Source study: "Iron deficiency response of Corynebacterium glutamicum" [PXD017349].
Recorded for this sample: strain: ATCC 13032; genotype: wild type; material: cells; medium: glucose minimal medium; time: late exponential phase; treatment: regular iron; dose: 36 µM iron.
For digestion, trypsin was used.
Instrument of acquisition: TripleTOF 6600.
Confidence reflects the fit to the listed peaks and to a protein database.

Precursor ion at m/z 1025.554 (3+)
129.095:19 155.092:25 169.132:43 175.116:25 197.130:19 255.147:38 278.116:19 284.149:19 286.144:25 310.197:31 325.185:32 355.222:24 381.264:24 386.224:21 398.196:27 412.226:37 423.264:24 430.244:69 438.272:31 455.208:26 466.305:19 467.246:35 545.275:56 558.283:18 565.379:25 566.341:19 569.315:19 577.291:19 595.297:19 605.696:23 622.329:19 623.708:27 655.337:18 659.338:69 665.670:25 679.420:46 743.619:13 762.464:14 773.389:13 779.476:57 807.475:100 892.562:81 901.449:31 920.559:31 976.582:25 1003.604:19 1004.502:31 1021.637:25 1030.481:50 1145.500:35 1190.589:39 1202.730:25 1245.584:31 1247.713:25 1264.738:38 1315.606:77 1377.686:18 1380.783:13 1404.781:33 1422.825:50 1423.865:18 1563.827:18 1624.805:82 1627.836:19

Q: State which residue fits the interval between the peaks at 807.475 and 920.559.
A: Spacing 113.084 -> leucine or isoleucine (L/I), residue mass 113.084.

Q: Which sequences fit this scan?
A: RPIVVNQITKDSVPVLAVDEIQDDGTPR - very high, 99%

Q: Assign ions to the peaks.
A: 175.116 y1, 255.147 y2-NH3, 412.226 y4-H2O, 430.244 y4, 466.305 b4, 545.275 y5, 565.379 b5, 566.341 b10-H2O++, 679.420 b6, 807.475 b7, 892.562 a8, 901.449 y8, 920.559 b8, 1003.604 b9-H2O, 1030.481 y9, 1145.500 y10, 1247.713 b11-NH3, 1264.738 b11, 1315.606 y12, 1624.805 y15